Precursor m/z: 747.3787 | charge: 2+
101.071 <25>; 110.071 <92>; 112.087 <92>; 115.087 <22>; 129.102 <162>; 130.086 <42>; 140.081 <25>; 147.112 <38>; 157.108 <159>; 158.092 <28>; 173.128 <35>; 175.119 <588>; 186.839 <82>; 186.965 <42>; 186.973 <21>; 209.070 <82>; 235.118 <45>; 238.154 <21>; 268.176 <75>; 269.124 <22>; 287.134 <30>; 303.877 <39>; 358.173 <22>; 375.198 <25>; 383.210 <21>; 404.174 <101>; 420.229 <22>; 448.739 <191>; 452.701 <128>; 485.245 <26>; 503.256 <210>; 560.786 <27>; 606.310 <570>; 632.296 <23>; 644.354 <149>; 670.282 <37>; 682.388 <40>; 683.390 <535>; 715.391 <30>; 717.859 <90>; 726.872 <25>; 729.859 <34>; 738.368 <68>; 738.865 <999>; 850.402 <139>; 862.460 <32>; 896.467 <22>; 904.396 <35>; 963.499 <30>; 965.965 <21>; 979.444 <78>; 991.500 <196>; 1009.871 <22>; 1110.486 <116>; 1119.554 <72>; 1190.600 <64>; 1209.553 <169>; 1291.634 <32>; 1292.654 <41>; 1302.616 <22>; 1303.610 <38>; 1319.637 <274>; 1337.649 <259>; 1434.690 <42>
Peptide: RKVMEAFEQAER (almost certain)
Formula: C63H104N20O20S; Error: -1.9 ppm
Peak assignments:
101.07 imm Q
112.09 imm R-NH3
157.11 y1-H2O
158.09 y1-NH3
175.12 y1
268.18 b2-NH3
287.13 y2-NH3
358.17 y3-NH3
375.20 y3
485.25 y4-H2O
503.26 y4
632.30 y5
644.35 b5
715.39 b6
738.37 prec-H2O^2
738.87 prec-NH3^2
850.40 y7
862.46 b7
963.50 a8
979.44 y8
991.50 b8
1110.49 y9
1119.55 b9
1190.60 b10
1209.55 y10
1302.62 b11-NH3
1319.64 b11
1337.65 y11

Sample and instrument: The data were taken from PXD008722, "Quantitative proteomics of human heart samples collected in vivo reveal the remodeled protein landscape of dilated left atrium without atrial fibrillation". Origin (species): Homo sapiens. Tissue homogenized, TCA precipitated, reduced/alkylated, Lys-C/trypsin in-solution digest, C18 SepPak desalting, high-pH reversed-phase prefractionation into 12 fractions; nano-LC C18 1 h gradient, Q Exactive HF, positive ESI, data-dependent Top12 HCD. Sample conditions: material: right atrium biopsy; clinical group: mitral valve regurgitation; fraction: 3. Digestion: trypsin. Fragmentation by HCD.